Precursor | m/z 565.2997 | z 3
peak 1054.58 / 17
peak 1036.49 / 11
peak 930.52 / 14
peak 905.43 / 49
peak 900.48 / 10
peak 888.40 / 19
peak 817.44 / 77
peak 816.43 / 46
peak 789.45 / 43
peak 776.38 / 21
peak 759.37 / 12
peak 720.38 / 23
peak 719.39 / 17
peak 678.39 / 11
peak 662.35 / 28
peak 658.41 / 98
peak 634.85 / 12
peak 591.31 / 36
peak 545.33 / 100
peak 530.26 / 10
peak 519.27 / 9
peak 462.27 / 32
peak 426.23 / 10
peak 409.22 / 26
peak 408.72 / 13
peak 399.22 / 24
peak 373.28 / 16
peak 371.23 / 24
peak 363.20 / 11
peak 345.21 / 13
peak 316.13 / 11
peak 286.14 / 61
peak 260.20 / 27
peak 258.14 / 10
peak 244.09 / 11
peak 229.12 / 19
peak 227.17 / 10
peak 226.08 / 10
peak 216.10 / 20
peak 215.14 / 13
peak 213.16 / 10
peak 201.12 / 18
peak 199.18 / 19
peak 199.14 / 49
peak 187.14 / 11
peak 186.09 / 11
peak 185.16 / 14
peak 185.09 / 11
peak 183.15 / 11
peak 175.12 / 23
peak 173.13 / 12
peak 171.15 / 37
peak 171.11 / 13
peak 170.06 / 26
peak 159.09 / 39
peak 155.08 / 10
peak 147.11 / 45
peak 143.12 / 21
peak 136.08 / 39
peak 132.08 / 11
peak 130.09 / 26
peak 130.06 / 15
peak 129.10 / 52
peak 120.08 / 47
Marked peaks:
  147.11 y1
  260.20 y2
  373.28 y3
  187.14 y3++
  545.33 y5
  658.41 y6
  789.45 y7
  363.20 b3
  462.27 b4
  591.31 b5
  662.35 b6
  776.38 b7
  905.43 b8
  129.10 y1-H2O
  130.09 y1-NH3
  900.48 y8-H2O
  759.37 b7-NH3
  888.40 b8-NH3
  286.14 LGD internal
  399.22 LGDL internal
  136.08 imm(Y)
Possible peptides:
1. KAYVEANQ[Deamidated]MLGDLIK (confidence 90%)
2. KAYVEAN[Deamidated]QMLGDLIK (confidence 10%)
Too few site-determining ions to place the modification firmly.
Modified residues: deamidation on Q8
Share of listed intensity explained: 48%
Backbone bonds with an ion: 11 of 14
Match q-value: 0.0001

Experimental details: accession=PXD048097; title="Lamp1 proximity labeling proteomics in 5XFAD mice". Origin (species): Mus musculus. The protease here was trypsin. Fragment spectra were generated by HCD and measured on Q Exactive.